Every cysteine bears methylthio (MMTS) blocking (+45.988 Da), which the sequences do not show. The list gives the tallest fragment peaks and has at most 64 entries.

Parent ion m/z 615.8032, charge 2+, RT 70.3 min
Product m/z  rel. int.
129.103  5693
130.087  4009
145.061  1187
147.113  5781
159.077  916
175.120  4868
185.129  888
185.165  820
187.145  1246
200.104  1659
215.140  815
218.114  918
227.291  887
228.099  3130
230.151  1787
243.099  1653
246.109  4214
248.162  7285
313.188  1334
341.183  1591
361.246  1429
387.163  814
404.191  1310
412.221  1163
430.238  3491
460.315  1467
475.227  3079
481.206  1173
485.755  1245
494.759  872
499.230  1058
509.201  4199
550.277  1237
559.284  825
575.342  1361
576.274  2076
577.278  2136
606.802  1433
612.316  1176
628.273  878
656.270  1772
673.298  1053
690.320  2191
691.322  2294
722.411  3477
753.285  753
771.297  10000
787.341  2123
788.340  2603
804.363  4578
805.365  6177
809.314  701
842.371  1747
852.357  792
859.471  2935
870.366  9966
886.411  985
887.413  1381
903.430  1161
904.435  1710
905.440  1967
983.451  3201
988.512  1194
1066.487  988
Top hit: (ac)-AEEHFDVLTK
Posterior probability: 99%
Mods: acetylation on the N-terminus
Calculated mass: 1229.5928 Da
Precursor error: -0.8 ppm
Intensity explained: 58%
Backbone bonds with an ion: 9 of 9
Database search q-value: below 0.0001
Order not shown by the fragments: none
Fragment ions: y1-H2O at 129.103, y1-NH3 at 130.087, y1 at 147.113, int. LT-CO at 187.145, int. LT at 215.140, y2-H2O at 230.151, b2 at 243.099, y2 at 248.162, y3 at 361.246, y7^2 at 430.238, y4 at 460.315, a4 at 481.206, y8-H2O^2 at 485.755, y8^2 at 494.759, int. HFDV at 499.230, b4 at 509.201, y9-H2O^2 at 550.277, y9^2 at 559.284, y5 at 575.342, prec-H2O^2 at 606.802, a5 at 628.273, b5 at 656.270, y6 at 722.411, b6-H2O at 753.285, b6 at 771.297, a7 at 842.371, b7-H2O at 852.357, y7 at 859.471, b7 at 870.366, b8 at 983.451, y8 at 988.512, b9-H2O at 1066.487

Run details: Sample from Arabidopsis thaliana. Conditions of this sample: strain: Col-0; material: seedlings, 7-day-old; extract: streptavidin pull-down of biotinylated proteins, on-bead trypsin digest. For digestion, trypsin was used. MS/MS on Orbitrap Exploris 480, fragmentation by HCD.